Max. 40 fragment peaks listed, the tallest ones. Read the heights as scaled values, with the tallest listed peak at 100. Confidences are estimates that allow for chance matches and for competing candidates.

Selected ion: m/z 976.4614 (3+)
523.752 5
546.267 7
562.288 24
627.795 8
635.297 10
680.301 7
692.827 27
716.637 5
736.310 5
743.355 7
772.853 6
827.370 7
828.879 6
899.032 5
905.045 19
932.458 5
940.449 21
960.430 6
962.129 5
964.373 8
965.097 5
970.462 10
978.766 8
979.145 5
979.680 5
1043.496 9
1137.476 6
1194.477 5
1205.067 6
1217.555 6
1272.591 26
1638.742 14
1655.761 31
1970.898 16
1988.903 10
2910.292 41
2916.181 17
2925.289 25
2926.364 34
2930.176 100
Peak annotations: y7+ (932.458); y8++ +N (523.752); y10+ +PE (1272.591); y13++ +TGN (772.853); y21++ (1217.555); b6+ (680.301); b7+ +F (827.370); b8+ +I (940.449); b11++ +TVE (635.297); b15+ (1655.761); y10-H2O++ (627.795); y17-NH3+ (1970.898); b15-NH3+ (1638.742); prec-H2O+++ (970.462)
Rank 1: NHELGEFITVENTGNPENFYTC[Carbamidomethyl]TLK (probable, 90%)
PTMs: carbamidomethylation on C22
Molecular formula: C128H191N33O44S
Monoisotopic mass: 2926.3443 Da
Precursor mass error: +6.2 ppm
Intensity explained: 30%
Cleavages seen: 9 of 24
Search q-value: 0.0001
Residues whose order the peaks leave open: N1-L4, G5-E6, T9-E11, T13-N15, P16-E17, F19-K25

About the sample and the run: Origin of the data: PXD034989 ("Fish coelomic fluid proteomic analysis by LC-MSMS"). Enzymatic digestion was performed using trypsin. Instrument of acquisition: timsTOF Pro.